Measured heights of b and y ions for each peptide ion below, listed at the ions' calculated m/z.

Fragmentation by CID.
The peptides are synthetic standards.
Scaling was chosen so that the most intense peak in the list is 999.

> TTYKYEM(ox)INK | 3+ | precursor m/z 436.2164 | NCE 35
[1046.486,1] b8
[941.476,1] y7
[933.402,1] b7
[813.381,11] y6
[786.367,1] b6
[657.324,1] b5
[650.318,2] y5
[603.297,82] y9^2
[580.768,33] b9^2
[552.773,999] y8^2
[521.275,22] y4
[494.261,1] b4
[471.242,24] y7^2
[467.205,2] b7^2
[407.194,3] y6^2
[374.240,5] y3
[366.166,1] b3
[329.166,1] b5^2
[261.156,4] y2
[261.141,4] y4^2
[203.103,78] b2
[187.624,1] y3^2
[147.113,4] y1
[131.081,1] y2^2

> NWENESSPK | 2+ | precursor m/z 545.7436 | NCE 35
[976.437,9] y8
[944.374,8] b8
[847.322,27] b7
[790.358,999] y7
[760.290,36] b6
[673.258,37] b5
[661.315,256] y6
[488.722,199] y8^2
[430.172,96] b3
[418.230,67] y4
[331.198,99] y3
[331.161,99] y6^2
[301.130,295] b2
[274.140,19] y5^2
[244.166,82] y2

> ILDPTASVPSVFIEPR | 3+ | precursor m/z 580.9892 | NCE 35
[1227.662,42] b12
[1130.620,4] y10
[1080.594,153] b11
[1043.588,4] y9
[981.525,44] b10
[944.520,395] y8
[894.493,20] b9
[847.467,93] y7
[814.438,72] y15^2
[797.440,744] b8
[760.435,56] y6
[757.896,255] y14^2
[700.383,174] y13^2
[698.372,240] b7
[661.367,639] y5
[611.340,108] b6
[601.332,42] y11^2
[565.814,220] y10^2
[540.303,175] b5
[522.298,144] y9^2
[514.298,502] y4
[472.764,999] y8^2
[439.255,61] b4
[424.237,35] y7^2
[401.214,315] y3
[380.721,66] y6^2
[342.202,95] b3
[331.187,237] y5^2
[272.172,199] y2
[257.653,58] y4^2
[227.175,125] b2
[201.111,31] y3^2
[175.119,36] y1

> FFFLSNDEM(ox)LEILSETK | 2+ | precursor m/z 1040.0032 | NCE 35
[1932.894,16] b16
[1831.846,44] b15
[1784.862,49] y15
[1702.803,52] b14
[1637.794,237] y14
[1615.771,338] b13
[1524.710,999] y13
[1502.687,382] b12
[1437.678,565] y12
[1389.603,212] b11
[1323.635,316] y11
[1260.561,99] b10
[1208.608,421] y10
[1147.476,74] b9
[1079.565,242] y9
[1000.441,127] b8
[966.469,41] y16^2
[932.530,304] y8
[892.935,893] y15^2
[871.398,129] b7
[819.446,682] y7
[819.401,682] y14^2
[762.859,51] y13^2
[756.372,50] b6
[690.403,539] y6
[662.321,4] y11^2
[642.329,89] b5
[604.808,5] y10^2
[577.319,830] y5
[555.297,131] b4
[540.286,4] y9^2
[466.769,29] y8^2
[464.235,659] y4
[442.213,356] b3
[377.203,77] y3
[295.144,46] b2

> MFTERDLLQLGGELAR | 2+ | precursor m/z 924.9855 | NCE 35
[1717.923,3] y15
[1674.852,264] b15
[1603.815,75] b14
[1570.855,15] y14
[1490.731,328] b13
[1361.688,66] b12
[1340.765,3] y12
[1304.667,150] b11
[1247.645,297] b10
[1184.663,439] y11
[1134.561,357] b9
[1069.636,995] y10
[1006.503,262] b8
[956.552,354] y9
[893.419,999] b7
[859.465,175] y15^2
[843.468,375] y8
[837.930,70] b15^2
[802.411,115] b14^2
[785.931,223] y14^2
[780.334,973] b6
[735.407,160] y13^2
[715.410,371] y7
[681.348,50] b12^2
[670.886,589] y12^2
[665.308,216] b5
[652.837,20] b11^2
[624.326,36] b10^2
[602.326,425] y6
[567.784,37] b9^2
[545.304,101] y5
[535.322,12] y10^2
[509.206,33] b4
[488.283,64] y4
[478.780,13] y9^2
[422.238,13] y8^2
[380.164,43] b3
[359.240,213] y3
[279.116,14] b2

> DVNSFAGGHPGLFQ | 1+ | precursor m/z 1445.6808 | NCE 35
[1330.654,240] y13
[1299.612,788] b13
[1231.585,71] y12
[1152.543,376] b12
[1117.542,77] y11
[1039.459,84] b11
[1030.510,59] y10
[982.438,33] b10
[885.385,999] b9
[883.442,101] y9
[812.405,133] y8
[755.383,35] y7
[748.326,38] b8
[698.362,65] y6
[691.305,16] b7
[634.283,22] b6
[563.246,8] b5
[561.303,270] y5
[464.250,4] y4
[416.178,1] b4
[407.229,1] y3

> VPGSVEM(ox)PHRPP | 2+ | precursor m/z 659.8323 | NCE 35
[1219.589,9] y11
[1122.536,94] y10
[1106.541,558] b10
[1065.515,20] y9
[978.483,60] y8
[950.440,191] b9
[879.414,167] y7
[813.381,20] b8
[750.372,174] y6
[716.328,169] b7
[610.298,999] y11^2
[603.336,483] y5
[602.301,138] b11^2
[569.293,97] b6
[561.772,309] y10^2
[553.774,192] b10^2
[533.261,51] y9^2
[506.283,40] y4
[489.745,20] y8^2
[440.250,46] b5
[440.211,46] y7^2
[375.689,9] y6^2
[369.224,190] y3
[341.182,40] b4
[254.150,9] b3
[213.123,189] y2
[197.128,2] b2

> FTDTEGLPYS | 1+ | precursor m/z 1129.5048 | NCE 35
[1024.462,203] b9
[982.436,4] y9
[881.389,11] y8
[861.399,16] b8
[766.362,17] y7
[764.346,999] b7
[665.314,13] y6
[651.262,35] b6
[594.241,19] b5
[536.271,21] y5
[479.250,18] y4
[465.198,12] b4
[366.166,57] y3
[364.150,16] b3

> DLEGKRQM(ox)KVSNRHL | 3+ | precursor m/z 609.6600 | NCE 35
[1128.594,13] y9
[1102.567,7] b9
[1000.536,12] y8
[974.472,45] b8
[856.473,20] y14^2
[853.500,106] y7
[848.439,150] b14^2
[827.437,65] b7
[799.931,828] y13^2
[779.910,356] b13^2
[735.410,999] y12^2
[725.405,474] y6
[706.899,33] y11^2
[699.378,54] b6
[644.838,43] b11^2
[642.851,226] y10^2
[626.337,534] y5
[601.322,509] b10^2
[564.801,96] y9^2
[551.787,349] b9^2
[543.277,88] b5
[539.305,189] y4
[500.771,101] y8^2
[487.740,106] b8^2
[427.254,73] y7^2
[425.262,26] y3
[415.182,43] b4
[414.222,3] b7^2
[363.206,25] y6^2
[358.161,95] b3
[350.193,15] b6^2
[313.672,20] y5^2
[270.156,19] y4^2
[269.161,107] y2
[229.118,111] b2
[213.135,8] y3^2

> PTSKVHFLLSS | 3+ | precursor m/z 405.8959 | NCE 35
[1023.599,1] b9
[930.541,1] y8
[910.515,1] b8
[802.446,1] y7
[797.430,1] b7
[703.377,1] y6
[650.362,1] b6
[566.318,3] y5
[559.814,4] y10^2
[555.819,999] b10^2
[513.303,298] b5
[512.303,331] b9^2
[509.290,3] y9^2
[455.761,57] b8^2
[419.250,1] y4
[414.235,2] b4
[399.219,1] b7^2
[352.192,1] y6^2
[325.685,10] b6^2
[306.166,3] y3
[286.140,1] b3
[257.155,1] b5^2
[207.621,1] b4^2
[199.108,10] b2
[193.082,57] y2
[106.050,1] y1

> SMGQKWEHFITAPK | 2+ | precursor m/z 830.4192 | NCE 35
[1513.726,28] b13
[1441.759,20] y12
[1416.673,767] b12
[1384.737,18] y11
[1345.636,144] b11
[1256.679,178] y10
[1244.588,332] b10
[1131.504,216] b9
[1128.584,869] y9
[984.436,179] b8
[942.504,420] y8
[847.377,161] b7
[813.462,999] y7
[786.903,248] y13^2
[757.366,119] b13^2
[721.383,519] y12^2
[718.334,230] b6
[708.840,240] b12^2
[676.403,225] y6
[628.843,95] y10^2
[622.798,45] b10^2
[566.256,47] b9^2
[532.255,74] b5
[529.334,175] y5
[492.721,22] b8^2
[471.756,19] y8^2
[424.192,18] b7^2
[416.250,214] y4
[407.235,19] y7^2
[404.160,123] b4
[315.203,117] y3
[276.101,7] b3
[244.166,182] y2

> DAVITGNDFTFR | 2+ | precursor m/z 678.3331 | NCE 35
[1181.547,30] b11
[1169.595,10] y10
[1070.526,534] y9
[1034.479,51] b10
[957.442,999] y8
[933.431,82] b9
[856.395,711] y7
[799.373,134] y6
[786.363,47] b8
[685.330,46] y5
[585.301,225] y10^2
[570.303,103] y4
[557.293,58] b6
[535.767,276] y9^2
[500.271,246] b5
[479.225,19] y8^2
[428.701,7] y7^2
[423.235,115] y3
[400.190,29] y6^2
[399.224,249] b4
[322.187,58] y2
[286.140,360] b3

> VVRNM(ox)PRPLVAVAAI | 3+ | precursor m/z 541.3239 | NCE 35
[966.530,1] b8
[753.487,4] y8
[745.935,999] b14^2
[713.376,2] b6
[712.414,3] y13^2
[710.416,274] b13^2
[674.898,209] b12^2
[656.434,1] y7
[634.363,1] y12^2
[625.364,37] b11^2
[616.324,1] b5
[589.845,13] b10^2
[577.342,1] y11^2
[483.769,1] b8^2
[469.288,1] b4
[455.298,1] y9^2
[444.282,3] y5
[373.245,7] y4
[357.192,1] b6^2
[355.245,1] b3
[274.176,14] y3
[235.148,1] b4^2
[203.139,24] y2
[199.144,1] b2